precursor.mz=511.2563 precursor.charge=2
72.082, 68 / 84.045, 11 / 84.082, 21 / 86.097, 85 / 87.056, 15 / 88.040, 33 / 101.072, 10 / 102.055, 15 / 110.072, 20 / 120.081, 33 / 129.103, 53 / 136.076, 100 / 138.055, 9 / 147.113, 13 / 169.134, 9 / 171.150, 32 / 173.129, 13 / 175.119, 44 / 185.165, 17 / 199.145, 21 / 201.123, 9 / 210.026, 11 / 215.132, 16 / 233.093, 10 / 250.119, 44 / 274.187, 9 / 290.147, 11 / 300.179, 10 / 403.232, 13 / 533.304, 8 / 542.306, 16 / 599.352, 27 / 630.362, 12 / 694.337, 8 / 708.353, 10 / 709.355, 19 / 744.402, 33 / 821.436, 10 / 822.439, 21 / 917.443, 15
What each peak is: {"immonium Y": 136.08, "immonium L/I": 86.10, "y1": 175.12, "a2": 250.12, "y6": 744.40, "immonium D": 88.04, "a1": 87.06, "y3": 403.23, "y5": 630.36, "y2": 290.15}
Rank 1: NYNNLLDR (0.98)
Calculated monoisotopic mass: 1020.4989 Da
Precursor error: -0.8 ppm
Intensity explained: 42%
Bond coverage: 5 of 7
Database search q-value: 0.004
Protein: Photosystem I P700 chlorophyll a apoprotein A1 (psaA, D1J7A3)
Residues: 420-427
Neutral mass: 1020.498 Da
Order not shown by the fragments: N1-Y2, N4-L5

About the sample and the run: The sample derives from Ectocarpus siliculosus. Sample details: strain: Ec32; material: histones from isolated nuclei; extract: acid-extracted histones, SDS-PAGE gel band, protease digest. Digest: trypsin. Recorded with HCD fragmentation (instrument: Q Exactive HF-X).